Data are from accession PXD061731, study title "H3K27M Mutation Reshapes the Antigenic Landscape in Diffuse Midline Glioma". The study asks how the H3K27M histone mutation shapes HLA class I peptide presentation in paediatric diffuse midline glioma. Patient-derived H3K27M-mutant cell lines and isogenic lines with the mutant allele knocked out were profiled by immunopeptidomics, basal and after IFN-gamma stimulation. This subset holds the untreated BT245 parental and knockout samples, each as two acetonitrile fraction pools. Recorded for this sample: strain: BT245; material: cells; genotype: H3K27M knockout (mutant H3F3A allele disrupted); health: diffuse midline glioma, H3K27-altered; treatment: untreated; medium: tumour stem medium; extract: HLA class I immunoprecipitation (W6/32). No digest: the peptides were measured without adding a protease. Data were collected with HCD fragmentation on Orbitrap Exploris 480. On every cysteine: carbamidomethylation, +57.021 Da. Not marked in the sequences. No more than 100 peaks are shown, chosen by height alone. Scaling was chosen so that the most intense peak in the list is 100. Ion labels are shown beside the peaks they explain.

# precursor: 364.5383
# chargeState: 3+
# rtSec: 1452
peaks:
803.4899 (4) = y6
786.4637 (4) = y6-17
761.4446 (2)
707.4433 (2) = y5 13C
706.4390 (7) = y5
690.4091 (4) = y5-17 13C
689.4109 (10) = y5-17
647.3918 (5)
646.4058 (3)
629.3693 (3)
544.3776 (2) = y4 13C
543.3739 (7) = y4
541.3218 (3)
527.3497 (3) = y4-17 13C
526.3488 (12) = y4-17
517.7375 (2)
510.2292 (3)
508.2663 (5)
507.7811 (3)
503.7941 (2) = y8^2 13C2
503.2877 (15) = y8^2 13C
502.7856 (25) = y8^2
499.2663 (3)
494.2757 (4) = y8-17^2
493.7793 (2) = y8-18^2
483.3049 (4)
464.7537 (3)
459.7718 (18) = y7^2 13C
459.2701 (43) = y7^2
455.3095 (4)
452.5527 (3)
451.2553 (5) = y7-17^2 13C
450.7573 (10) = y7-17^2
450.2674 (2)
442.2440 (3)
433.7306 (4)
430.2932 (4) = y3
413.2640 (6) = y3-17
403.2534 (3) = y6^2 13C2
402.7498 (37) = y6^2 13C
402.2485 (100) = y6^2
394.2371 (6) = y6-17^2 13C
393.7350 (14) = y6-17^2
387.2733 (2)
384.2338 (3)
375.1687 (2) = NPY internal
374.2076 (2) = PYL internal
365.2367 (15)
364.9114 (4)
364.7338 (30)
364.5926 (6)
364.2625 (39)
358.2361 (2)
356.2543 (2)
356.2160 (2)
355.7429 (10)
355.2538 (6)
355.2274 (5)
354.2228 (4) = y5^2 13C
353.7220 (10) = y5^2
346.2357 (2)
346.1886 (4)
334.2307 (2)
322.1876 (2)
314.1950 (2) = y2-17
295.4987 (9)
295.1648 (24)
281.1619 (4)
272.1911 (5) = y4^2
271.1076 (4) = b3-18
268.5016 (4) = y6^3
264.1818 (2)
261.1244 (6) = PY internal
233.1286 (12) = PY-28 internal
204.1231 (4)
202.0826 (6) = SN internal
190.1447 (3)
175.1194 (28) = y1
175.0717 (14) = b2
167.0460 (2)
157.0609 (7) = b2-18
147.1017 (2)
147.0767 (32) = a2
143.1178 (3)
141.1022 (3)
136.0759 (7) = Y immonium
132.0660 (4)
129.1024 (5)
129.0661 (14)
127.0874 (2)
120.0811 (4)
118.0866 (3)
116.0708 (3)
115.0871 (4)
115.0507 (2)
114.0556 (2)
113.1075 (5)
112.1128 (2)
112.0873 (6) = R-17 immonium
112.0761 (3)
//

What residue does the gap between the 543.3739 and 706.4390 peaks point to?
A gap of 163.0651 fits tyrosine (Y), residue mass 163.0633.

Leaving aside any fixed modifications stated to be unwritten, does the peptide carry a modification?
Negative.

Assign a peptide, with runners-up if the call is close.
* SSNPYLVRR (prob. 99%)